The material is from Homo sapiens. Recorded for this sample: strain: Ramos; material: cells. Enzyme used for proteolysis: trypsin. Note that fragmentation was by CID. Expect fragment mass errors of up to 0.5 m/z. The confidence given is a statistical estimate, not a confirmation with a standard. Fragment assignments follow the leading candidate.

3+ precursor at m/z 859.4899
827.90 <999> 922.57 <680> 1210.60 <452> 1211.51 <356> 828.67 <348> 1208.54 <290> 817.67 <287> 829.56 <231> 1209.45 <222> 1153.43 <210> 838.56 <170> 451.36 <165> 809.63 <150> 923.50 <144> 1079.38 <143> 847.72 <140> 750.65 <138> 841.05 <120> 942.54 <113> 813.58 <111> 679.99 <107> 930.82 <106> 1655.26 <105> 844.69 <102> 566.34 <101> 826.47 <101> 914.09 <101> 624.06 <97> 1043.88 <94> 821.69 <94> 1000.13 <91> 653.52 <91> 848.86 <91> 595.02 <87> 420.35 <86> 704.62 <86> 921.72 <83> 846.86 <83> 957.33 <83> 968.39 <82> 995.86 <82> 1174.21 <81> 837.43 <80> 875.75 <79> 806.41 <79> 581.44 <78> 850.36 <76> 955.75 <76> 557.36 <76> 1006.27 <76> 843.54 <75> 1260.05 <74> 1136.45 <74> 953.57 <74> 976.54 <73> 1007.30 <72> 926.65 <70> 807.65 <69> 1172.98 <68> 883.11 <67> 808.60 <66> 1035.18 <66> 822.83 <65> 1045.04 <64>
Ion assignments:
420.35 → b1
624.06 → b9^2
704.62 → y3
750.65 → b4
817.67 → y4
827.90 → y12^2
914.09 → y14^2
922.57 → b6
923.50 → b6 M+1
930.82 → y5
1043.88 → y6
1045.04 → y6 M+1
1079.38 → y17^2
1153.43 → b16^2
1172.98 → y7
1260.05 → y8
1655.26 → y12
Candidate peptides:
* [+304.2071]-DC[+57.0215]GLGDPQVASELLLK[+304.2071]PR	99%
PTMs: a TMTpro tag on the N-terminus, carbamidomethylation on C2 and a TMTpro tag on K16
Mass error: +7.4 ppm
Matched intensity: 38%
Backbone bonds with an ion: 11 of 17
Organism: Homo sapiens
Precursor neutral mass: 2575.448 Da
Residues the ladder does not order: C2-L4, G5-D6, P7-V9, P17-R18